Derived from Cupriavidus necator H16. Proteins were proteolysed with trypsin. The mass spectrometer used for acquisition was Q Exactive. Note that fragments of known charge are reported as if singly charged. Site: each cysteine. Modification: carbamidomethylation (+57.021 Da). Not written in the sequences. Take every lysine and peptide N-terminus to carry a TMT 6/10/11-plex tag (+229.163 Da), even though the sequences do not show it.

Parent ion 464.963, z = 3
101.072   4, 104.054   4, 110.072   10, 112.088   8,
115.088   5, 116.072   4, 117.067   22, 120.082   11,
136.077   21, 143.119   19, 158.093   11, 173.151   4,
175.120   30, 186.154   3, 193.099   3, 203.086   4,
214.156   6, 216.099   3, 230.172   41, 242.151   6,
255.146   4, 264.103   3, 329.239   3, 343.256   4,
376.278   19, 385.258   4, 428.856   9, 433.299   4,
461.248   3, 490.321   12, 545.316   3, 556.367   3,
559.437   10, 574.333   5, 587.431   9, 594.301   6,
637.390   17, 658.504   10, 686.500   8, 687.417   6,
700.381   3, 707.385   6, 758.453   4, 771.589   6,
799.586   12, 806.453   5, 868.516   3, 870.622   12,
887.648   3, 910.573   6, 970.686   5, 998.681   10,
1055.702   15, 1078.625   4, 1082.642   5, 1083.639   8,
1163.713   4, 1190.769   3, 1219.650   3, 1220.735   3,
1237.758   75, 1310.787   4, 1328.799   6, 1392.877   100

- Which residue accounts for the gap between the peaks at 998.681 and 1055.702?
  Observed 57.021, residue mass 57.021, matched to glycine (G).

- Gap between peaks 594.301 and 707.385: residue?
  For a gap of 113.084, the match is leucine or isoleucine (L/I), with residue mass 113.084.

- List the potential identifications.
  1. KVLAQGYR, very high, 99%

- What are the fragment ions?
  y1 = 175.120, y5 = 594.301, y6 = 707.385, y7 = 806.453, b1 = 587.431, b2 = 686.500, b3 = 799.586, b4 = 870.622, b5 = 998.681, b6 = 1055.702, y1-NH3 = 158.093, a1 = 559.437, a2 = 658.504, a3 = 771.589, a5 = 970.686, prec = 1392.877, imm Q = 101.072, imm R-NH3 = 112.088, imm Y = 136.077, intact tag = 230.172

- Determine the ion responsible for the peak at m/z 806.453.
  Peak m/z 806.453 -> y7: the last 7 residues (VLAQGYR), charge 1+.

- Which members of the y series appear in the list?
  y1, y5, y6 and y7.

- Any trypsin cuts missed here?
  No cut occurred after K1, so the count is 1.